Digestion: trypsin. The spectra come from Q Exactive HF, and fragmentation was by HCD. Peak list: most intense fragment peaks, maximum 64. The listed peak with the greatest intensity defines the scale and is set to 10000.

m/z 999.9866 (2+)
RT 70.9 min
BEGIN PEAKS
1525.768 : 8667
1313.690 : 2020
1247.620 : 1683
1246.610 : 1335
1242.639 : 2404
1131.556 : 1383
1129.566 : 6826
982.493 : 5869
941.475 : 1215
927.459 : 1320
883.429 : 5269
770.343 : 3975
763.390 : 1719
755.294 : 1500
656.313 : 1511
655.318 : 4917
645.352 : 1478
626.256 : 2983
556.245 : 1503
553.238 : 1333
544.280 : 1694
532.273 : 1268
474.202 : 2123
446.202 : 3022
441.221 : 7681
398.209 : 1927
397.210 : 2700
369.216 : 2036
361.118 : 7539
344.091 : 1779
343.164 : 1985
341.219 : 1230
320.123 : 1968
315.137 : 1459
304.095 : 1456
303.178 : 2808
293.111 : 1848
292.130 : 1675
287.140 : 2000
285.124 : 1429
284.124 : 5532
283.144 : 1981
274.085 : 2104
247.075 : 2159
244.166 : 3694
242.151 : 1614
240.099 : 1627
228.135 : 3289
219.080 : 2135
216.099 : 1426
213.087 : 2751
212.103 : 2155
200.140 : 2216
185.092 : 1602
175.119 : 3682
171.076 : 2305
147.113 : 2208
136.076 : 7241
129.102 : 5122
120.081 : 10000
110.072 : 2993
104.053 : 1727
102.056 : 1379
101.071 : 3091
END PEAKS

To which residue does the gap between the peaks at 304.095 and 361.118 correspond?
A residue mass of 57.021, that of glycine (G), matches the observed gap of 57.023.

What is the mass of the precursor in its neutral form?
Result 1997.959 Da; calc: (m/z − 1.00728) × 2.

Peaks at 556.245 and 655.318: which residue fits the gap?
gap=99.073; residue=valine (V); residue mass=99.068

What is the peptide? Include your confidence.
1) DMGGLPDALFVIDVDHER (99%)

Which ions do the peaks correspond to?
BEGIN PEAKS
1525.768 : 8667 y13
1313.690 : 2020 y11
1247.620 : 1683 ?
1246.610 : 1335 ?
1242.639 : 2404 y10
1131.556 : 1383 ?
1129.566 : 6826 y9
982.493 : 5869 y8
941.475 : 1215 ?
927.459 : 1320 ?
883.429 : 5269 y7
770.343 : 3975 y6
763.390 : 1719 y13++
755.294 : 1500 ?
656.313 : 1511 ?
655.318 : 4917 y5
645.352 : 1478 ?
626.256 : 2983 ?
556.245 : 1503 y4
553.238 : 1333 b6-H2O
544.280 : 1694 int. PDALF
532.273 : 1268 ?
474.202 : 2123 b5
446.202 : 3022 ?
441.221 : 7681 y3
398.209 : 1927 ?
397.210 : 2700 int. LPDA
369.216 : 2036 ?
361.118 : 7539 b4
344.091 : 1779 ?
343.164 : 1985 ?
341.219 : 1230 ?
320.123 : 1968 ?
315.137 : 1459 ?
304.095 : 1456 b3
303.178 : 2808 ?
293.111 : 1848 ?
292.130 : 1675 ?
287.140 : 2000 y2-NH3
285.124 : 1429 ?
284.124 : 5532 int. PDA
283.144 : 1981 ?
274.085 : 2104 ?
247.075 : 2159 b2
244.166 : 3694 ?
242.151 : 1614 ?
240.099 : 1627 ?
228.135 : 3289 int. GGL
219.080 : 2135 a2
216.099 : 1426 ?
213.087 : 2751 int. PD
212.103 : 2155 ?
200.140 : 2216 ?
185.092 : 1602 int. PD-CO
175.119 : 3682 y1
171.076 : 2305 ?
147.113 : 2208 ?
136.076 : 7241 ?
129.102 : 5122 ?
120.081 : 10000 F immonium
110.072 : 2993 H immonium
104.053 : 1727 M immonium
102.056 : 1379 E immonium
101.071 : 3091 ?
END PEAKS

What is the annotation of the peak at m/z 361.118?
The ion b4 gives the peak at m/z 361.118; it corresponds to the first 4 residues (DMGG), charge 1+.